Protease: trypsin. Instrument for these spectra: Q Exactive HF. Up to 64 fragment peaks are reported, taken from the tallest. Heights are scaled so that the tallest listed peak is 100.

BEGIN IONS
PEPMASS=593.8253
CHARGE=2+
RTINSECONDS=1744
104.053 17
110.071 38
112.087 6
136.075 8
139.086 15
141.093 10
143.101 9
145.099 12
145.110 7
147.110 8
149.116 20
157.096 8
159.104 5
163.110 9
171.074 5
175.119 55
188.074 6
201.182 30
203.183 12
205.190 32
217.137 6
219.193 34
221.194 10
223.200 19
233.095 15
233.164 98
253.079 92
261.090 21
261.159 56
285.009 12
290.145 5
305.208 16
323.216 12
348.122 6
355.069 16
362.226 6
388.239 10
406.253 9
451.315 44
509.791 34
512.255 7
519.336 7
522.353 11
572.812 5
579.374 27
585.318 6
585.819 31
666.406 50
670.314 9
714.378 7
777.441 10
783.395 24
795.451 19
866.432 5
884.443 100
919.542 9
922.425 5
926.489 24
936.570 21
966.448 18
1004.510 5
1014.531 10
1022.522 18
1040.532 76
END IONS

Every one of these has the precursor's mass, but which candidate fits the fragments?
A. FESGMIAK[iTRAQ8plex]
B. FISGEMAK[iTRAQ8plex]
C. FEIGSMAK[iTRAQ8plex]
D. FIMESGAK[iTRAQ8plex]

D fits best.

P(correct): 99%
Annotation: immonium M 104.053; a2 233.164; b2 261.159; int. MES 348.122; y1 451.315; y2 522.353; y3 579.374; y4 666.406; y5-H2O 777.441; y5 795.451; y6 926.489